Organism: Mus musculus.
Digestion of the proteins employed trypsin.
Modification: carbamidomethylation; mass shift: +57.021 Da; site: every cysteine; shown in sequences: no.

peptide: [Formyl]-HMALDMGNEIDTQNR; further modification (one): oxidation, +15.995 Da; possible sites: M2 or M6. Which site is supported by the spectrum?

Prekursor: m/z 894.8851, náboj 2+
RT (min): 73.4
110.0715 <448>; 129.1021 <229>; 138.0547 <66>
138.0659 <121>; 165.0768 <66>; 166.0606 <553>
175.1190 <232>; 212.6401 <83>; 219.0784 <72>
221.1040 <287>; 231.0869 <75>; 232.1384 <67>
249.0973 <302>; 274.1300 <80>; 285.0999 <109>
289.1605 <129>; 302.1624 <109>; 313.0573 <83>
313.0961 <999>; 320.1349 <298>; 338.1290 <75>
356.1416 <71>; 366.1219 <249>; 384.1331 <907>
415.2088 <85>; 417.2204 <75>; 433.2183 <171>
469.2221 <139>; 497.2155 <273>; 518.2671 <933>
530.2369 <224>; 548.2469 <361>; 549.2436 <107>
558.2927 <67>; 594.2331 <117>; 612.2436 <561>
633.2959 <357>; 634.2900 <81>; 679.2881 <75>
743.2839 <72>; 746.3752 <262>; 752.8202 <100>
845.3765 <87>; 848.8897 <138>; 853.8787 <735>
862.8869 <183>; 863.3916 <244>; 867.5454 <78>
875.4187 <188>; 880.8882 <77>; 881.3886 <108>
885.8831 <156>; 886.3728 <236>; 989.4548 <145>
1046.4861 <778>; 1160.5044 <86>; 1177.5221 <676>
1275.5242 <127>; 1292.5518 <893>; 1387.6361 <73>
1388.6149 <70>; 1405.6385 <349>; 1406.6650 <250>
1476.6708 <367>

The modified site is M2, giving [Formyl]-HM[Oxidation]ALDMGNEIDTQNR. The ion evidence from b2 at 313.0961, b3 at 384.1331 and y11 at 1292.5518 matches a modified M2 and not a modification on M6.

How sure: 90%
Ions assigned: 110.0715 [H immonium], 138.0659 [a1], 166.0606 [b1], 175.1190 [y1], 219.0784 [int(M[Oxidation]A)], 249.0973 [b2-CH4SO], 285.0999 [a2], 289.1605 [y2], 313.0961 [b2], 320.1349 [b3-CH4SO], 356.1416 [a3], 366.1219 [b3-H2O], 384.1331 [b3], 417.2204 [y3], 433.2183 [b4-CH4SO], 469.2221 [a4], 497.2155 [b4], 518.2671 [y4], 548.2469 [b5-CH4SO], 594.2331 [b5-H2O], 612.2436 [b5], 633.2959 [y5], 679.2881 [b6-CH4SO], 743.2839 [b6], 746.3752 [y6], 862.8869 [precursor-CH4SO^2], 863.3916 [precursor-CH4SO^2 isotope], 875.4187 [y7], 885.8831 [precursor-H2O^2], 886.3728 [precursor-NH3^2], 989.4548 [y8], 1046.4861 [y9], 1160.5044 [y10-NH3], 1177.5221 [y10], 1275.5242 [y11-NH3], 1292.5518 [y11], 1387.6361 [y12-H2O], 1388.6149 [y12-NH3], 1405.6385 [y12], 1476.6708 [y13]